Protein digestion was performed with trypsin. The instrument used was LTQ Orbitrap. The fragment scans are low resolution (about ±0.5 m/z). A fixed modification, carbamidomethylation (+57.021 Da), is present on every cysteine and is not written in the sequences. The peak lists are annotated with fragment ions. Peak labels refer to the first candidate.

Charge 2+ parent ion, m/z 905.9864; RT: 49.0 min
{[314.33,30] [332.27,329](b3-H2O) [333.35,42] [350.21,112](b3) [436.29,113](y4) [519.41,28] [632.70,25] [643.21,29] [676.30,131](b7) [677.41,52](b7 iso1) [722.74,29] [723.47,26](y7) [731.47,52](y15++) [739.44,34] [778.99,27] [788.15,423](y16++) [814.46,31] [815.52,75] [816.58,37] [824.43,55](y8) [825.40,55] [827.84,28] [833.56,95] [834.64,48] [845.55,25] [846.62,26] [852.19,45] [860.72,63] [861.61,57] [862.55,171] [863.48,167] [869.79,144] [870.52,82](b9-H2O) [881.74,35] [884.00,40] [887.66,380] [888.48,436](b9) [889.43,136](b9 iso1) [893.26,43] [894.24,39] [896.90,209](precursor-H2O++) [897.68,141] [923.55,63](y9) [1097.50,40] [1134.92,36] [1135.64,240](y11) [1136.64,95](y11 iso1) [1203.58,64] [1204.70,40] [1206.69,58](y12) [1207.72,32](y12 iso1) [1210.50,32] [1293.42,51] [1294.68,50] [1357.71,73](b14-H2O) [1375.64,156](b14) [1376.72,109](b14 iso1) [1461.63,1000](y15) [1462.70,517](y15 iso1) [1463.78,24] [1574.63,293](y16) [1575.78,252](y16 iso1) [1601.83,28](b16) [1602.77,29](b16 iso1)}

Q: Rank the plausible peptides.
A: HVLPASAPDVTSSLPEGK[Label:13C(6)]
Estimated confidence: near certain

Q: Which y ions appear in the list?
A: y4, y7, y8, y9, y11, y12, y15 and y16.

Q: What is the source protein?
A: Myosin phosphatase Rho-interacting protein (Mprip, P97434), residues 480 to 497 (shared; other genes: 2).

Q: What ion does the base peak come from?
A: m/z 1461.63 is labelled y15, which refers to the last 15 residues (PASAPDVTSSLPEGK), charge 1+.